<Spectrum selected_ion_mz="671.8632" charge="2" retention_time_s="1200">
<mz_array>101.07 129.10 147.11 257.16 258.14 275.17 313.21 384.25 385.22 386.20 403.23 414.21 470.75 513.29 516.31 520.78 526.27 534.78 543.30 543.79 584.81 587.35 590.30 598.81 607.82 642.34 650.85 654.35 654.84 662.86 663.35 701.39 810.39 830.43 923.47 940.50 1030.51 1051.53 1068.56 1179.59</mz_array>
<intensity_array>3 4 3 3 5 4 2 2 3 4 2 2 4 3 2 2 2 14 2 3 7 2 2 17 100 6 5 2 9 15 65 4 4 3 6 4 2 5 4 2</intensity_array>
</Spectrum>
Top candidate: RRAEENALQQK (0.99)
Theoretical neutral mass: 1341.7113 Da
Precursor error: +0.4 ppm
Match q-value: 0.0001
Protein match: Desmoplakin (DSP, P15924)
Protein positions: 1268-1278
Taxon: Homo sapiens
Observed mass: 1341.712 Da
Order taken from the database: none
Peak labels:
147.11 → y1
275.17 → y2
403.23 → y3
516.31 → y4
587.35 → y5
701.39 → y6
830.43 → y7
1030.51 → y9
313.21 → b2
384.25 → b3
513.29 → b4
642.34 → b5
414.21 → b7++
940.50 → b8
470.75 → b8++
1068.56 → b9
534.78 → b9++
598.81 → b10++
129.10 → y1-H2O
257.16 → y2-H2O
258.14 → y2-NH3
385.22 → y3-H2O
386.20 → y3-NH3
584.81 → y10-H2O++
810.39 → b7-NH3
923.47 → b8-NH3
1051.53 → b9-NH3
526.27 → b9-NH3++
1179.59 → b10-NH3
590.30 → b10-NH3++
662.86 → precursor-H2O++
663.35 → precursor-NH3++
101.07 → Imm-Q

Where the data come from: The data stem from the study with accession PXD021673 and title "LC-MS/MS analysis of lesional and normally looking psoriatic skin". The sample originates from Homo sapiens. The sample was digested using trypsin. Instrument used: Q Exactive. Fragmentation used: HCD.